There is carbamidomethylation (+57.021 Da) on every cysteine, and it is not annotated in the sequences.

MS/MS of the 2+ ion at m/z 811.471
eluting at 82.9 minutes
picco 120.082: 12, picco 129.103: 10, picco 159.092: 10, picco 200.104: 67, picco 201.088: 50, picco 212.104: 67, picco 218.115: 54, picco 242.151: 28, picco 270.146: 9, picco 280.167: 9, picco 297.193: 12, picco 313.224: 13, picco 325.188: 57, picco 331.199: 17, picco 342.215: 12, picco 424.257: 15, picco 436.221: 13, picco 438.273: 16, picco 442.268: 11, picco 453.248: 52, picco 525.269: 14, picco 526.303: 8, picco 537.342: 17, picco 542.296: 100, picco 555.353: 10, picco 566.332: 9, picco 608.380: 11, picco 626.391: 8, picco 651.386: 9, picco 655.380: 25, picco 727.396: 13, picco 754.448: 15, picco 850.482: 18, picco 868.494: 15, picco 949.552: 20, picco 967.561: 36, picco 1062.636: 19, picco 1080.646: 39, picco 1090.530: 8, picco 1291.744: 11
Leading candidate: LAGVTIAQGGVLPNIQA - 0.99
Modified residues: none; Termini: one end was not made by the enzyme; Order taken from the database: L1-G3, V4-T5, P13-N14, Q16-A17
What each peak is: y5 = 542.296, y2-H2O = 200.104, internal PN = 212.104, internal LPN = 325.188, y2 = 218.115, internal PNIQ = 453.248, y2-NH3 = 201.088, b12 = 1080.646, b11 = 967.561, b3 = 242.151, y6 = 655.380, b11-H2O = 949.552, b12-H2O = 1062.636, b10-H2O = 850.482, y3 = 331.199, b6-H2O = 537.342, internal LPNI = 438.273, b5-H2O = 424.257, b8 = 754.448, b10 = 868.494, y5-NH3 = 525.269, b14 = 1291.744, b5 = 442.268, b7-H2O = 608.380, b6 = 555.353, b7 = 626.391

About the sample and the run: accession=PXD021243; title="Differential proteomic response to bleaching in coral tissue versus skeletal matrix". Recorded for this sample: organism: Montipora capitata; material: skeletal matrix; treatment: non-bleached. The peptides result from digestion with trypsin. These are HCD spectra acquired on Q Exactive.